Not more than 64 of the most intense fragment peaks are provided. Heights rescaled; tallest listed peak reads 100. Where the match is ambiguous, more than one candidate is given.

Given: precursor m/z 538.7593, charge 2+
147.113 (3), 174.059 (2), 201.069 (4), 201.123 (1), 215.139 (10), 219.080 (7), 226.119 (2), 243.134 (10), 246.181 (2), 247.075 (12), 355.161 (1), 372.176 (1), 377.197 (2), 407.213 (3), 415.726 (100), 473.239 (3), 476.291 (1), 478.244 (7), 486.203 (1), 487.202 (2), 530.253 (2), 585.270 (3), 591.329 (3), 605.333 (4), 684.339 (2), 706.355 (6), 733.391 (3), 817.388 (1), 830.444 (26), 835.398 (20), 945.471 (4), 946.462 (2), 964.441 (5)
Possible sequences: {"MDPQEMVVK": 0.99}
Modifications: none; Formula: C45H77N11O15S2; Monoisotopic mass: 1075.5042 Da; Intensity explained: 70%; Bond coverage: 7 of 8; Measured neutral mass: 1075.504 Da; Stretches of unproven order: M6-V7
Fragment annotation:
147.113 3 y1+
174.059 2 unassigned
201.069 4 unassigned
201.123 1 unassigned
215.139 10 unassigned
219.080 7 a2+
226.119 2 internal PQ
243.134 10 unassigned
246.181 2 y2+
247.075 12 b2+
355.161 1 internal PQE
372.176 1 unassigned
377.197 2 unassigned
407.213 3 y7-NH3++
415.726 100 y7++
473.239 3 y8++
476.291 1 y4+
478.244 7 unassigned
486.203 1 internal PQEM
487.202 2 unassigned
530.253 2 unassigned
585.270 3 internal PQEMV
591.329 3 unassigned
605.333 4 y5+
684.339 2 internal PQEMVV
706.355 6 unassigned
733.391 3 y6+
817.388 1 unassigned
830.444 26 y7+
835.398 20 unassigned
945.471 4 y8+
946.462 2 unassigned
964.441 5 unassigned
Probable second peptide in the scan: LEEDITAMR, charge 2, m/z 539.27; its peaks: 243.134 (b2+), 372.176 (b3+), 377.197 (y3+), 478.244 (y4+), 487.202 (b4+), 591.329 (y5+), 706.355 (y6+), 835.398 (y7+), 964.441 (y8+)

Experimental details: Sample details: run type: standard. The fragmentation method was HCD. Material: synthetic peptides.